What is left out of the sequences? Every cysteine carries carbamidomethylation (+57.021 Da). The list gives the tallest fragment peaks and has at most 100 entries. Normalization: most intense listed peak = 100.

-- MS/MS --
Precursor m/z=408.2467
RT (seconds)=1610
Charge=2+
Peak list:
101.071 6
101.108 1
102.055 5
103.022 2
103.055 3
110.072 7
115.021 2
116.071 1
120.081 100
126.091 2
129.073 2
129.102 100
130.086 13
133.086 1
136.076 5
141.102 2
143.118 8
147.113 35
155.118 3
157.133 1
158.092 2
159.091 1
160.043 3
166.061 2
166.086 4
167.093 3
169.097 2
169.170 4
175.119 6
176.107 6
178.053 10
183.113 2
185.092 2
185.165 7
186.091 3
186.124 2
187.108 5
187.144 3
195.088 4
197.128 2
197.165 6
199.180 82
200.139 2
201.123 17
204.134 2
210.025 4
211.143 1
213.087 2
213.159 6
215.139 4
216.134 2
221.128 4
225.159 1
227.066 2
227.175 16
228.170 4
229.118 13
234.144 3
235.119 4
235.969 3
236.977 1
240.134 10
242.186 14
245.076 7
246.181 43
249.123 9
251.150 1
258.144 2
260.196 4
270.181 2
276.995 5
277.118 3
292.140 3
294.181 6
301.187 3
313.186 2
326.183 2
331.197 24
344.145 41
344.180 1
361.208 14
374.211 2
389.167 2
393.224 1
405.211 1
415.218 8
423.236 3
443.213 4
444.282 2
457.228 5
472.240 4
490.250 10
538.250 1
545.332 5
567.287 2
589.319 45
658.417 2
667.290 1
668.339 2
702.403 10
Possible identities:
1. LIVEDVK: highly likely
2. LLVEDVK: less likely
The I/L forms fit the peaks equally well.
PTMs: none; Bond coverage: 6 of 6; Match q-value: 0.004; Observed mass: 814.479 Da; Stretches of unproven order: none
Fragment assignments under the best match:
147.113  y1
246.181  y2
361.208  y3
490.250  y4
589.319  y5
702.403  y6
227.175  b2
129.102  y1-H2O
130.086  y1-NH3
228.170  y2-H2O
344.180  y3-NH3
472.240  y4-H2O
199.180  a2
344.145  internal VED
443.213  internal VEDV
457.228  internal IVED
101.108  imm K
102.055  imm E

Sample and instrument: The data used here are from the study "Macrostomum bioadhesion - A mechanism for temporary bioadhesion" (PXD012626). The sample is from Macrostomum lignano. Conditions of this sample: strain: DV1; material: adhesive footprints. Protein digestion was performed with trypsin. Mass spectrometer: Q Exactive. Fragmentation method: HCD.